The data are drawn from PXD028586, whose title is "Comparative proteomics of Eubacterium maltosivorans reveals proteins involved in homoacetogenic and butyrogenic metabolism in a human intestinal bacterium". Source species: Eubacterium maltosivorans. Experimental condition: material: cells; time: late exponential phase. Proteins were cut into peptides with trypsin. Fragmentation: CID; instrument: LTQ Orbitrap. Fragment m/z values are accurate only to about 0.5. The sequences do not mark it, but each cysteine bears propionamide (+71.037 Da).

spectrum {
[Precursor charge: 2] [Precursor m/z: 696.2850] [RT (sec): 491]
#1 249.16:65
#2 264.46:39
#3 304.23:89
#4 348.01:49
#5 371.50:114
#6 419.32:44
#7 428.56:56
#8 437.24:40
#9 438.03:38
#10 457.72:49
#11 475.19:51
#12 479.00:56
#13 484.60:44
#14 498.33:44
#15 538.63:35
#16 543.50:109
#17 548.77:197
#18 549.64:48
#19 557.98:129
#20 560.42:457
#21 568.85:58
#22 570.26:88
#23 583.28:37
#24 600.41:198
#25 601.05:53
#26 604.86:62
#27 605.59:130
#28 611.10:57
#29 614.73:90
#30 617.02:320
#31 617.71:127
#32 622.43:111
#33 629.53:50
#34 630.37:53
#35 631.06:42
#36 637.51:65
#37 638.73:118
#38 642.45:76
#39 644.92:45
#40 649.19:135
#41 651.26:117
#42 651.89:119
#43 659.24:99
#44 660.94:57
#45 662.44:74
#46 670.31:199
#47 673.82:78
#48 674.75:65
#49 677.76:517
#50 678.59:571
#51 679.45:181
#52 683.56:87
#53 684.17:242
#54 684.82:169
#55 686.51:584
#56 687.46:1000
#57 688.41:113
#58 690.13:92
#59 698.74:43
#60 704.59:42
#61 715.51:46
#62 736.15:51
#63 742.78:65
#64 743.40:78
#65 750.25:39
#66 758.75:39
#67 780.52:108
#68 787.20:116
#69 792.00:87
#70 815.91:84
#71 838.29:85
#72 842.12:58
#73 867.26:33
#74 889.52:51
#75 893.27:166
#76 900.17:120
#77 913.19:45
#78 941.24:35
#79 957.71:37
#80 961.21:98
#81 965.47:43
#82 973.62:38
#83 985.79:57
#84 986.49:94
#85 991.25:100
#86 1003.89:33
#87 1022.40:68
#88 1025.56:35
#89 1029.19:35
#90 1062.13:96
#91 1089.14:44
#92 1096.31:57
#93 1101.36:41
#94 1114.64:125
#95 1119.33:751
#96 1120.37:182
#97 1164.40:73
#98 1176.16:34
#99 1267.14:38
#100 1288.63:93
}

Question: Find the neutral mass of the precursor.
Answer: M = (m/z − 1.00728) × 2 = 1390.555 Da.

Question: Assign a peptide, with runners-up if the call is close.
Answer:
* GTNPETDEEDER - 99%

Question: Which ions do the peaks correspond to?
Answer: 304.23 [y2] | 419.32 [y3] | 560.42 [y9^2] | 583.28 [b6-NH3] | 600.41 [b6] | 617.02 [y10^2] | 687.46 [precursor-H2O^2] | 715.51 [b7] | 893.27 [y7] | 1022.40 [y8] | 1119.33 [y9] | 1120.37 [y9 isotope]